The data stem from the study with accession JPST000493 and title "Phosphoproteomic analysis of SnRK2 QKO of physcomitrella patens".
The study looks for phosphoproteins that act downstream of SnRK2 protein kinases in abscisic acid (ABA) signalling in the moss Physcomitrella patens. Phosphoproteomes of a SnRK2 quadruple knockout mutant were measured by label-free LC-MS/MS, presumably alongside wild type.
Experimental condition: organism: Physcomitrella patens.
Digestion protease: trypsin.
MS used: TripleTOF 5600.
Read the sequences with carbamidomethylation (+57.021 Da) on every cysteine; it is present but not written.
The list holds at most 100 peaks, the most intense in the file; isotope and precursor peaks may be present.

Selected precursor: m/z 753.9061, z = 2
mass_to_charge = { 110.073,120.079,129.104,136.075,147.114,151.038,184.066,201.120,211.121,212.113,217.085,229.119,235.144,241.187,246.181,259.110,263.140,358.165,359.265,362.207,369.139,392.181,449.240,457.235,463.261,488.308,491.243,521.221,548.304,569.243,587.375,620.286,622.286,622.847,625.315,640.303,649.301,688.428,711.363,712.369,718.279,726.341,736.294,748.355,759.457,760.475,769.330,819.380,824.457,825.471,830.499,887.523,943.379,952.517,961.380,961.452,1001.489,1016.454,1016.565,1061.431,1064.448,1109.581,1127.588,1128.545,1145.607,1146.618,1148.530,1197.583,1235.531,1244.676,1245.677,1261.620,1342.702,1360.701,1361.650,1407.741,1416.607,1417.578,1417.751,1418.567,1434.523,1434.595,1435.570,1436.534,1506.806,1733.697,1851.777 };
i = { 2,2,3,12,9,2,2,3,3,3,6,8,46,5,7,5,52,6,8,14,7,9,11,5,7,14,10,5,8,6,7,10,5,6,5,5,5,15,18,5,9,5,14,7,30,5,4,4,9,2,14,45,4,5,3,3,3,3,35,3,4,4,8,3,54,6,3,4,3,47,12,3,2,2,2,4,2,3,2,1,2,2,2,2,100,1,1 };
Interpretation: VYVEEGAATVELVK - 0.99
PTMs: none | Calculated mass: 1505.7977 Da | Precursor mass error: -0.1 ppm | Measured neutral mass: 1505.798 Da | Order taken from the database: none
Peaks accounted for: [(1506.806, "p"), (1145.607, "y11"), (263.140, "b2"), (1244.676, "y12"), (235.144, "a2"), (887.523, "y9"), (1016.565, "y10"), (759.457, "y7"), (688.428, "y6"), (362.207, "b3"), (488.308, "y4"), (830.499, "y8"), (1245.677, "y12 iso1"), (136.075, "Imm-Y"), (491.243, "b4"), (620.286, "b5"), (392.181, "int YVE"), (147.114, "y1"), (229.119, "int VE"), (359.265, "y3"), (1127.588, "y11-H2O"), (587.375, "y5"), (246.181, "y2"), (748.355, "b7"), (1146.618, "y11 iso1"), (622.847, "y12++"), (521.221, "int YVEE"), (819.380, "b8"), (1407.741, "y13"), (129.104, "y1-H2O"), (1001.489, "b10-H2O"), (1148.530, "b11"), (1261.620, "b12"), (1342.702, "b13-H2O"), (1360.701, "b13")]